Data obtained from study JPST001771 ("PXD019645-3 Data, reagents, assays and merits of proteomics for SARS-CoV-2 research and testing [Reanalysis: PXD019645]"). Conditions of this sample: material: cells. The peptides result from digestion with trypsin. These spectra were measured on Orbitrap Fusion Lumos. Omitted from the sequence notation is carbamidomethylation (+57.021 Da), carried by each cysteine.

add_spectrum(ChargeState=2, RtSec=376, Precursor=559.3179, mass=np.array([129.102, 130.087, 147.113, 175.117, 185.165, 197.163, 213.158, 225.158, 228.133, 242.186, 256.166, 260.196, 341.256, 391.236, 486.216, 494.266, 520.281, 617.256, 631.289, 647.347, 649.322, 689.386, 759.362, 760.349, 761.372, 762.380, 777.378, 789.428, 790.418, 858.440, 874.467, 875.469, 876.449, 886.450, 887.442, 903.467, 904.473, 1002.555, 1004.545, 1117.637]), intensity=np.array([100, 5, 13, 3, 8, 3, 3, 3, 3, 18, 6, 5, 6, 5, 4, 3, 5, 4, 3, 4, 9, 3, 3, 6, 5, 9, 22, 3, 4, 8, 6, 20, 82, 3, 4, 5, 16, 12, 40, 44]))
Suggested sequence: LKVQEEMLK
P(correct): 99%
Close rivals: -
Formula: C49H88N12O15S
Mass error: -0.0 ppm
Share of listed intensity explained: 67%
Cleavages seen: 8 of 8
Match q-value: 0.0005
Order not fixed by the main ion series: none
Fragment assignments:
y1-H2O: 129.102
y1-NH3: 130.087
y1: 147.113
b2-NH3: 225.158
int VQ: 228.133
b2: 242.186
y2: 260.196
b3: 341.256
y3: 391.236
int VQEE: 486.216
y8-NH3 2+: 494.266
y4: 520.281
y5: 649.322
y6-H2O: 759.362
y6-NH3: 760.349
y6: 777.378
b7: 858.440
y7: 876.449
y8: 1004.545